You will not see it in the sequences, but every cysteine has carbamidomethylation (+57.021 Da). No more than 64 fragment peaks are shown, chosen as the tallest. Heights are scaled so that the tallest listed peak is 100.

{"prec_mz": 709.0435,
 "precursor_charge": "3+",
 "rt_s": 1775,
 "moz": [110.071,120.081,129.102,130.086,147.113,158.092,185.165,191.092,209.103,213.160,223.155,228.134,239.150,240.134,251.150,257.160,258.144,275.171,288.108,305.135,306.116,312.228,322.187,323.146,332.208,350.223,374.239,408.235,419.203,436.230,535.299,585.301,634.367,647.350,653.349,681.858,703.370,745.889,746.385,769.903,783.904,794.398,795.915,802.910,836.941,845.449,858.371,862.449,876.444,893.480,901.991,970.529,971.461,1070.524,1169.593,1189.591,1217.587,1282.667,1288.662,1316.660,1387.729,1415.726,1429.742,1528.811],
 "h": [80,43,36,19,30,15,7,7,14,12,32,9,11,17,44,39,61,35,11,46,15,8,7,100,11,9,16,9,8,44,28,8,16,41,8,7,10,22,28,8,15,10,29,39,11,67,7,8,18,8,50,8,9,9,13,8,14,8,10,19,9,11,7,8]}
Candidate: NAHLVVINSREEQNFVQK
ID confidence: high, 99%
Modified residues: none
Formula: C92H149N29O29
Measured neutral mass: 2124.109 Da
Fragment annotation:
323.15  b3
110.07  imm H
845.45  y14^2+
258.14  y2-NH3
901.99  y15^2+
305.14  b3-H2O
251.15  HL internal
436.23  b4
120.08  imm F
647.35  y16^3+
802.91  b14^2+
257.16  y2-H2O
129.10  y1-H2O
275.17  y2
223.16  HL-CO internal
147.11  y1
795.92  y13^2+
746.39  y12^2+
535.30  b5
745.89  b13^2+
130.09  y1-NH3
876.44  b15^2+
634.37  b6
374.24  y3
158.09  a2
306.12  b3-NH3
209.10  AH internal
213.16  LV internal
836.94  y14-NH3^2+
794.40  b14-NH3^2+
703.37  precursor-NH3^3+
228.13  IN internal
408.24  a4
419.20  b4-NH3
970.53  y16^2+
893.48  y15-NH3^2+
312.23  LVV internal
185.17  LV-CO internal
322.19  AHL internal
681.86  b12^2+

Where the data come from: Sample conditions: run type: standard. Tandem mass spectra were obtained by HCD. No biological sample was used; the peptides were synthesised.